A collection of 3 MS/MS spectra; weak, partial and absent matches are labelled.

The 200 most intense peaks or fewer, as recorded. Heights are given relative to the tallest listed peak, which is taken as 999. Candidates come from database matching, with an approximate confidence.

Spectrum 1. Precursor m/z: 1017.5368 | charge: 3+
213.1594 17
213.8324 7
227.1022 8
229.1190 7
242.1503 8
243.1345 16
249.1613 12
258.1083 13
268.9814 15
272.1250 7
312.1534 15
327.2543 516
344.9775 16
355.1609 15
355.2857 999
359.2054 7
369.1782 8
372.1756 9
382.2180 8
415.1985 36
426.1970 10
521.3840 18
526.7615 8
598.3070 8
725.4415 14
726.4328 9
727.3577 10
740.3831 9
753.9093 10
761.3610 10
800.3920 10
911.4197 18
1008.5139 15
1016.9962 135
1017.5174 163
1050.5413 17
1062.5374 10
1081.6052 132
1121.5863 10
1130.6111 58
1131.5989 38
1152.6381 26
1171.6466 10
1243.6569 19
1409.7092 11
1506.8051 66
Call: no peptide assigned

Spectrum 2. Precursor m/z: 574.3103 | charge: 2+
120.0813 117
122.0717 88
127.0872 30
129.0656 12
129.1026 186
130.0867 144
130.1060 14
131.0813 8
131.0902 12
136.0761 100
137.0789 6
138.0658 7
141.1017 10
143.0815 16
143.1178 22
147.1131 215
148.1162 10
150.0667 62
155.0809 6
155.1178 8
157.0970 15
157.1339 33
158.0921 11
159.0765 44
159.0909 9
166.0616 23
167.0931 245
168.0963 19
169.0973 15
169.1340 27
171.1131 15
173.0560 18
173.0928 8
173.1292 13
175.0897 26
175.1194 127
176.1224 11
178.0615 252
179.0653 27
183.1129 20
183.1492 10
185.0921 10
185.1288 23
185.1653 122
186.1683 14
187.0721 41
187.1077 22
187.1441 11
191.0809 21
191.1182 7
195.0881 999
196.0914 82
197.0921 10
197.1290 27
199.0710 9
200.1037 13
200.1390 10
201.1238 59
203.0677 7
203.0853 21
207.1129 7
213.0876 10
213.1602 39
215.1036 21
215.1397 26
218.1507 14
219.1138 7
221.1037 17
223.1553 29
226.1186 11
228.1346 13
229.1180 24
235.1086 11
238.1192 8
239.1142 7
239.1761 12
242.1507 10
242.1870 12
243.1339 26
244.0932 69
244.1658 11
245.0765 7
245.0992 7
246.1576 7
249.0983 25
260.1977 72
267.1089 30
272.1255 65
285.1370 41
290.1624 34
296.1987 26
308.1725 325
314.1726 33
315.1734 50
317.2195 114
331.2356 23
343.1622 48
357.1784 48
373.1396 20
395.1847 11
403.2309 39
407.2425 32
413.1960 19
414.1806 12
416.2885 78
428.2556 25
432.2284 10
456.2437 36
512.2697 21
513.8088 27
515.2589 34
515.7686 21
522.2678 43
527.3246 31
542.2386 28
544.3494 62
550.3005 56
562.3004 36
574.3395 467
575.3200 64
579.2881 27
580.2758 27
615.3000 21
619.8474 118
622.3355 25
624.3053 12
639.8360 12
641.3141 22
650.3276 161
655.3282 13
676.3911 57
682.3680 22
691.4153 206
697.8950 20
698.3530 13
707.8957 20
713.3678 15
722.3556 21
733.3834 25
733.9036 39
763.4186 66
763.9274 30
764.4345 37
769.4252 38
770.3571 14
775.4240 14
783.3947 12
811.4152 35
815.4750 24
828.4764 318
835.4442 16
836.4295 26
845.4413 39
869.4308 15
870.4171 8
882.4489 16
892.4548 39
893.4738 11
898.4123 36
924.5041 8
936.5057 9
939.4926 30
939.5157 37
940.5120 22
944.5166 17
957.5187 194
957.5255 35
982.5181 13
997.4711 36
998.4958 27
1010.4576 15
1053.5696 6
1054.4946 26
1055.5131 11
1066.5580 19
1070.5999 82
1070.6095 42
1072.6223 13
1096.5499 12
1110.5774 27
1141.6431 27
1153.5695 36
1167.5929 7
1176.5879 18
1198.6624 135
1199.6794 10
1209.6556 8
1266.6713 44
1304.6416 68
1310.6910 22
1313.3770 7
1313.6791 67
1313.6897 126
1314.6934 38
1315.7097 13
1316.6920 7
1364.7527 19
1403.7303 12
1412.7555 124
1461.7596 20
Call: no confident match

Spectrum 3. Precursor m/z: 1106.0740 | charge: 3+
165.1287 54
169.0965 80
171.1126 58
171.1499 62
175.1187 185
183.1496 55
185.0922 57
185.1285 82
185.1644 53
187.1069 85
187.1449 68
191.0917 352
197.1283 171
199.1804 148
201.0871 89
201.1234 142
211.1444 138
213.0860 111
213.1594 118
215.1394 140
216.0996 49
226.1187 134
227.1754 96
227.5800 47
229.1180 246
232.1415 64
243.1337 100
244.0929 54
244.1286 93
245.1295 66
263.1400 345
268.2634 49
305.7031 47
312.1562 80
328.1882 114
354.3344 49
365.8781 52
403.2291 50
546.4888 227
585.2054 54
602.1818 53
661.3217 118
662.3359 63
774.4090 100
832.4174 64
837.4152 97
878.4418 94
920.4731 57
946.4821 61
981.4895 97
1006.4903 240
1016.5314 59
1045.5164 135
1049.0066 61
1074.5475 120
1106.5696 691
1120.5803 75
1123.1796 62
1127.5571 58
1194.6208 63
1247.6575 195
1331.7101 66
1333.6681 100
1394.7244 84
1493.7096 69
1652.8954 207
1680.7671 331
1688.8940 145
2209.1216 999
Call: no confident match

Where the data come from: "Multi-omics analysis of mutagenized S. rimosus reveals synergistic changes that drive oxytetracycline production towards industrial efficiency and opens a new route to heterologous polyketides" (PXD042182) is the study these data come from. Sample organism: Streptomyces rimosus subsp. rimosus. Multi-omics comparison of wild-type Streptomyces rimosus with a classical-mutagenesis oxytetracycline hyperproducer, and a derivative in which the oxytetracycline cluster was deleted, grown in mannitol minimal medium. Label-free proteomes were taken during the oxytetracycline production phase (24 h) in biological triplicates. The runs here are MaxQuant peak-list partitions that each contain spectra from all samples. The protease here was trypsin. Measured on Q Exactive HF. These are deconvoluted peaks, so an ion of higher charge, the precursor included, can appear at its 1+ m/z.